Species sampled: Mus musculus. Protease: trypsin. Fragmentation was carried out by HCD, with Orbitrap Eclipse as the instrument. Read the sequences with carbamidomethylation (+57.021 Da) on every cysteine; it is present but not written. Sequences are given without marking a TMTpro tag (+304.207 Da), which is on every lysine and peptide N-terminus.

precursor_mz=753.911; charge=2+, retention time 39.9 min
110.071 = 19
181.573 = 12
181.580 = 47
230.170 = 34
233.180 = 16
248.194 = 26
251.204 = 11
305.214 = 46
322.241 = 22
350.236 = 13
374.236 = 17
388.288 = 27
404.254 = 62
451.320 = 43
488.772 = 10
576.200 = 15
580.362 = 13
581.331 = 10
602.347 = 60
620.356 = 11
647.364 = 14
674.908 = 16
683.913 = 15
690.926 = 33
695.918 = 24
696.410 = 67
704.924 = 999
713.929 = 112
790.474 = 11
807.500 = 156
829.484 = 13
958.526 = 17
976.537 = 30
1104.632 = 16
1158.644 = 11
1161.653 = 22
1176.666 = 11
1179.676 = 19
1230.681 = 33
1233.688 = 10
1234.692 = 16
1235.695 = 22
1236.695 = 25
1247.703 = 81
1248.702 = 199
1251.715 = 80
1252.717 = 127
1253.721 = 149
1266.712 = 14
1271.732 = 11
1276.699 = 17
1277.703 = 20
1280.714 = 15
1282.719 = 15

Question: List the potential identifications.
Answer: {"S[Phospho]LDAREK": 0.95}

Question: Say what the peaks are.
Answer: 305.214 whole tag, 404.254 y4++, 451.320 y1, 580.362 y2, 602.347 b3-H3PO4, 704.924 parent-H3PO4++, 790.474 y4-NH3, 807.500 y4, 829.484 b5-H3PO4, 958.526 b6-H3PO4